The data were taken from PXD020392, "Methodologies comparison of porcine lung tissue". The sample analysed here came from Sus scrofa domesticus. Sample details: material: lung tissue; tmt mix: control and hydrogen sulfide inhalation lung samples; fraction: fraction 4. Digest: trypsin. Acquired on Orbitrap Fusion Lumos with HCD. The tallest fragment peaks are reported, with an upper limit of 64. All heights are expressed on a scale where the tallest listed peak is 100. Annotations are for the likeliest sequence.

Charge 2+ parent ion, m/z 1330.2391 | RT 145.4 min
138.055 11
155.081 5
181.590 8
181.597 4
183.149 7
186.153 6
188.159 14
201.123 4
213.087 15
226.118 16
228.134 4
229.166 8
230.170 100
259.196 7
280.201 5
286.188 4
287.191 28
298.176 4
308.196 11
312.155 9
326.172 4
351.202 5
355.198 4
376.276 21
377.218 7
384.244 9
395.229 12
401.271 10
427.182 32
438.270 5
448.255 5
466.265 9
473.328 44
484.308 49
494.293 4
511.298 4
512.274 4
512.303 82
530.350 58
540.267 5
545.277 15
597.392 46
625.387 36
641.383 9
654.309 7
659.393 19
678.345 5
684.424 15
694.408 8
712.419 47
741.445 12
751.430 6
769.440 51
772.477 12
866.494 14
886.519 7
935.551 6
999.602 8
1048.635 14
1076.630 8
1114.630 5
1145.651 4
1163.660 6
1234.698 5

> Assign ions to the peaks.
376.276 -> y1 +K[+229.1629]; 473.328 -> y2 +P; 530.350 -> y3 +G; 659.393 -> y4 +E; 772.477 -> y5 +L; 886.519 -> y6 +N; 999.602 -> y7 +L; 1114.630 -> y8 +D; 287.191 -> b1 +[+229.1629]-G; 384.244 -> b2 +P; 512.303 -> b3 +Q; 625.387 -> b4 +L; 712.419 -> b5 +S; 769.440 -> b6 +G; 866.494 -> b7 +P; 1076.630 -> b9 +PI; 1163.660 -> b10 +S; 1234.698 -> b11 +A; 641.383 -> y4-H2O; 494.293 -> b3-H2O; 694.408 -> b5-H2O; 751.430 -> b6-H2O; 1145.651 -> b10-H2O; 259.196 -> a1; 484.308 -> a3; 597.392 -> a4; 684.424 -> a5; 741.445 -> a6; 1048.635 -> a9; 155.081 -> GP internal; 201.123 -> LS internal; 213.087 -> PD internal; 226.118 -> PQ internal; 228.134 -> LN internal; 298.176 -> PIS internal; 308.196 -> PPI internal; 312.155 -> PDV internal; 355.198 -> LSGP internal; 395.229 -> PPIS internal; 427.182 -> PDVD internal; 466.265 -> PPISA internal; 540.267 -> PDVDL internal; 654.309 -> PDVDLN internal; 230.170 -> whole tag

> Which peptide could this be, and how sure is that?
[+229.1629]-GPQLSGPPISAPDVDLNLEGPK[+229.1629]
Estimated probability: 0.99

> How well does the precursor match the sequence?
Taking 1330.2390 as the calculated m/z, the error equals +0.1 ppm.

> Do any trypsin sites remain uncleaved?
No site was missed.